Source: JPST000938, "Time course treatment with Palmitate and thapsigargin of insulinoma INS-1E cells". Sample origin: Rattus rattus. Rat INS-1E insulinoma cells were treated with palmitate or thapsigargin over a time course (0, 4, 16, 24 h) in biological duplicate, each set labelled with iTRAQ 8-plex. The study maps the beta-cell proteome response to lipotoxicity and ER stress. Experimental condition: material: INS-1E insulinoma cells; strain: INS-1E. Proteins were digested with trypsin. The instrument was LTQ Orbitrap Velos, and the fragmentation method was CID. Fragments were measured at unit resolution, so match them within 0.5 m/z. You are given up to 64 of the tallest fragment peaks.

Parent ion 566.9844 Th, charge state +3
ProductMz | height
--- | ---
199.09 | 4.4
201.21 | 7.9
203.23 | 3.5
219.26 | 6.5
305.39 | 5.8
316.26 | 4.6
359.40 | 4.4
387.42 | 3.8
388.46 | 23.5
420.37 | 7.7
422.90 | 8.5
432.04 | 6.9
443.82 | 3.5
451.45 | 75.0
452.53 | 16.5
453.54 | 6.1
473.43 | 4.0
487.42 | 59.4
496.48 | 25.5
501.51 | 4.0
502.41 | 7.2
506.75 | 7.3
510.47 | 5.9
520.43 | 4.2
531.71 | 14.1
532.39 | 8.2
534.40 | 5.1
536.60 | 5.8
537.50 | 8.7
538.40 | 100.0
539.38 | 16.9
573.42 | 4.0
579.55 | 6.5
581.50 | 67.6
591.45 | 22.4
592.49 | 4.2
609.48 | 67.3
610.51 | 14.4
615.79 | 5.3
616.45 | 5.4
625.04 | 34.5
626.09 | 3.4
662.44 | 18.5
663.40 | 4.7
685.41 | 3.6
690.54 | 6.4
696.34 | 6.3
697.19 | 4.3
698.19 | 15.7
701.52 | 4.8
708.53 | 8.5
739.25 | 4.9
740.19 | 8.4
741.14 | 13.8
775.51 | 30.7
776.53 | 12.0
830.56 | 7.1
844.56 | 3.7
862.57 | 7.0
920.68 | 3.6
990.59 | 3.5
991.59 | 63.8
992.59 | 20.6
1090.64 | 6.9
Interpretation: [+304.2054]-DNQLSEVASK[+304.2054]
Probability correct: 99%
PTMs: an iTRAQ 8-plex tag on the N-terminus and an iTRAQ 8-plex tag on K10
Calculated mass: 1697.9409 Da
Explained intensity: 77%
Backbone bonds with an ion: 9 of 9
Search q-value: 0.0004
Neutral mass: 1697.931 Da
Residues whose order the peaks leave open: none
Peak annotations: y(3) 2+ at 305.39; b(4) 2+ at 388.46; b(1) at 420.37; b(5)-H2O 2+ at 422.90; y(1) at 451.45; y(1) isotope at 452.53; b(6)-H2O 2+ at 487.42; b(6) 2+ at 496.48; y(2)-H2O at 520.43; b(2) at 534.40; y(2) at 538.40; y(2) isotope at 539.38; b(8) 2+ at 581.50; y(3)-H2O at 591.45; y(3) at 609.48; y(3) isotope at 610.51; b(9) 2+ at 625.04; b(3) at 662.44; b(3) isotope at 663.40; y(4)-H2O at 690.54; y(4) at 708.53; b(4) at 775.51; b(4) isotope at 776.53; b(5)-H2O at 844.56; b(5) at 862.57; b(6) at 991.59; b(6) isotope at 992.59; b(7) at 1090.64